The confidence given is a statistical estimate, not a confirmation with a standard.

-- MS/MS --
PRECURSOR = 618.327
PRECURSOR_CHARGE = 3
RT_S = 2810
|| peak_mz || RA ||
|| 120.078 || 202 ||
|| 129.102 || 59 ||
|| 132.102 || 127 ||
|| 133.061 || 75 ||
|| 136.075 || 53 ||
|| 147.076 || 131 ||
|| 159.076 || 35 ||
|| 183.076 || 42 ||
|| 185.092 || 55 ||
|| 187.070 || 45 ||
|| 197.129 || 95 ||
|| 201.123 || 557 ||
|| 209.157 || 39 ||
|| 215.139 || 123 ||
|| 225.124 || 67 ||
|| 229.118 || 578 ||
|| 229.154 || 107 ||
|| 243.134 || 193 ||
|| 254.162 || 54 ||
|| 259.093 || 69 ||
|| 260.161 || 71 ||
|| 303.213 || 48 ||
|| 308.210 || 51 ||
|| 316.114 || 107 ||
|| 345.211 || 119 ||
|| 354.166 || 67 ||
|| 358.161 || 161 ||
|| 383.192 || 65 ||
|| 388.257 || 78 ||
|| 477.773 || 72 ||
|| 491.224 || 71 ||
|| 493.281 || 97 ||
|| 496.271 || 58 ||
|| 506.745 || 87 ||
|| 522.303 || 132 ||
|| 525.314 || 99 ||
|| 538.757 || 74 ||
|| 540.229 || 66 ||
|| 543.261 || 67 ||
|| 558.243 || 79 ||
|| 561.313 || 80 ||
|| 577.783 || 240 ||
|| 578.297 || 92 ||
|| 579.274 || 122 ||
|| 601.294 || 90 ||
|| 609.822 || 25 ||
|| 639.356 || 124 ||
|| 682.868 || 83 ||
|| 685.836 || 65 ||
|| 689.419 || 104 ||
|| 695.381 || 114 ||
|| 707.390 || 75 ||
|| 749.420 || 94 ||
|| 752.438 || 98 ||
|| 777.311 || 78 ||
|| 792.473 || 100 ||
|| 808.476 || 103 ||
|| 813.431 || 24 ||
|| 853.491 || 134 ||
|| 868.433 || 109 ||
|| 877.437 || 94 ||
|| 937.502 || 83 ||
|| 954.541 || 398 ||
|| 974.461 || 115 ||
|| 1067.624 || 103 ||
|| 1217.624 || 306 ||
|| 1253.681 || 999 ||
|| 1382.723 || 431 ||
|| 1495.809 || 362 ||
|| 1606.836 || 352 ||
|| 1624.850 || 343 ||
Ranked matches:
1. VEELEGEITTLNHKLQ 99%
Formula: C80H133N21O29 | Cleavages seen: 13 of 15 | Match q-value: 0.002 | Taxon: Homo sapiens | Observed mass: 1851.959 Da | Order taken from the database: V1-E2, G6-E7
What each peak is: 147.076 (y_1) | 159.076 (internal EG-CO) | 187.070 (internal EG) | 197.129 (internal IT-H2O) | 201.123 (a_2) | 215.139 (internal IT) | 229.118 (b_2) | 243.134 (y_2-NH3) | 259.093 (internal EE) | 260.161 (y_2) | 316.114 (internal EGE) | 358.161 (b_3) | 388.257 (y_3) | 477.773 (y_8^2) | 525.314 (y_4) | 639.356 (y_5) | 682.868 (y_12-H2O^2) | 752.438 (y_6) | 853.491 (y_7) | 937.502 (y_8-NH3) | 954.541 (y_8) | 1067.624 (y_9) | 1253.681 (y_11) | 1382.723 (y_12) | 1495.809 (y_13) | 1606.836 (y_14-H2O) | 1624.850 (y_14)

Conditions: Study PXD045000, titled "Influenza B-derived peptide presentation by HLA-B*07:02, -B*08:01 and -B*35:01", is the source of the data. The sample material stems from Homo sapiens. Sample details: strain: C1R.B*07:02; material: B-lymphoblastoid cells; genotype: transfected with HLA-B*07:02; treatment: uninfected; extract: HLA class I peptides immunopurified with W6/32 antibody; fraction: pool 1. Sample preparation did not include digestion with a protease. The instrument in this experiment was Q Exactive.